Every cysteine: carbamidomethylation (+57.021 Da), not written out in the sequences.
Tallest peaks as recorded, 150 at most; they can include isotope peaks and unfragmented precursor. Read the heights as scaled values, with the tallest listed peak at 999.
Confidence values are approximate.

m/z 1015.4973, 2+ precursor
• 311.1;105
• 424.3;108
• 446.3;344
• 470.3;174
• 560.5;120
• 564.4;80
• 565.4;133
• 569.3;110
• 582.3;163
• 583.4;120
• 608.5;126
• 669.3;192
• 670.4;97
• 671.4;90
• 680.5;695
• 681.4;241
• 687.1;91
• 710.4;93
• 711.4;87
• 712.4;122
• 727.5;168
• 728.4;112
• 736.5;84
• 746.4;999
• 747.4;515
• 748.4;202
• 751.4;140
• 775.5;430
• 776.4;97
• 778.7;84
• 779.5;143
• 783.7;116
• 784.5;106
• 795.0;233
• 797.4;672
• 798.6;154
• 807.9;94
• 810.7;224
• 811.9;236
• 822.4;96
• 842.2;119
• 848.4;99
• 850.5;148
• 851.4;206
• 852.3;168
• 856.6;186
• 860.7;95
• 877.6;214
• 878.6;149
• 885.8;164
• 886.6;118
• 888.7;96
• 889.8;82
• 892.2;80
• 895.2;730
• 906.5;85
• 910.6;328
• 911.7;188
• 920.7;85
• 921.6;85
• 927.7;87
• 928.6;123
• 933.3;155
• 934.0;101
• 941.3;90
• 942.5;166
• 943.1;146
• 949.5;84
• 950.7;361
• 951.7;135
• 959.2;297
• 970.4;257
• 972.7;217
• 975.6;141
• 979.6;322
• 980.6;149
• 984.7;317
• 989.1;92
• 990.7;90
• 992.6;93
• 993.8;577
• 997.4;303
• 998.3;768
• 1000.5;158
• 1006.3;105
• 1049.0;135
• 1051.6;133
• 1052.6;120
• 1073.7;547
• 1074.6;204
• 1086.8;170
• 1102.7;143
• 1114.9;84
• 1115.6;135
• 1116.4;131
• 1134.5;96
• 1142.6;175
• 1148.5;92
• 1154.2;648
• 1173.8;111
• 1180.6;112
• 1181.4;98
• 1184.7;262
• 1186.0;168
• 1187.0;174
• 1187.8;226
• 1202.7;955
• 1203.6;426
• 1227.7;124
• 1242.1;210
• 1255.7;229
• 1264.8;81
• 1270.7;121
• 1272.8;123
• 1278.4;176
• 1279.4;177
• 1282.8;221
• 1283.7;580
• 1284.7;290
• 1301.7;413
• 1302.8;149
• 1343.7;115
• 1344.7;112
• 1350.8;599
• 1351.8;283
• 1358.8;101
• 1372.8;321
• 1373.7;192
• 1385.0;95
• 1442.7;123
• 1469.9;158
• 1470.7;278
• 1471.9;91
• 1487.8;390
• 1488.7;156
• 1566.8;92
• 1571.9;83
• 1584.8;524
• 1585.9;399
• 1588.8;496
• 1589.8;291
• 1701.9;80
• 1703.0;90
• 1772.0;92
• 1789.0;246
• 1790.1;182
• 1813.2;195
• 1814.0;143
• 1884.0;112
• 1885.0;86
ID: IQSITDAVEYISQNPMAK with a sodium ion in place of a proton (+21.982 Da); the site is not settled, probability 0.90
From protein: Acyl carrier protein (Tb03.27F10.580, Q57WW9)
Taxon: Trypanosoma brucei
Peaks accounted for: 446.3 -> y4, 560.5 -> y5, 775.5 -> y7, 1051.6 -> y9, 1180.6 -> y10, 1350.8 -> y12, 1487.8 -> y13, 1588.8 -> y14, 795.0 -> y14++, 1701.9 -> y15, 1789.0 -> y16, 895.2 -> y16++, 959.2 -> y17++, 680.5 -> b6, 751.4 -> b7, 850.5 -> b8, 979.6 -> b9, 1142.6 -> b10, 1255.7 -> b11, 1584.8 -> b14, 1884.0 -> b17, 424.3 -> b4-H2O, 1566.8 -> b14-H2O, 1470.7 -> b13 or y13-NH3, 681.4 -> b6 iso1, 776.4 -> y7 iso1, 980.6 -> b9 iso1, 1181.4 -> y10 iso1, 1351.8 -> y12 iso1, 1488.7 -> y13 iso1, 1585.9 -> b14 iso1, 1589.8 -> y14 iso1, 1703.0 -> y15 iso1, 1790.1 -> y16 iso1, 1885.0 -> b17 iso1

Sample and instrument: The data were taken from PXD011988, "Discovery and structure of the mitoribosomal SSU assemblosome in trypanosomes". In terms of species, the sample is from Trypanosoma brucei brucei TREU927. Digestion of the proteins employed trypsin. Instrument of acquisition: LTQ Orbitrap Elite. Fragment tolerance: 0.5 m/z.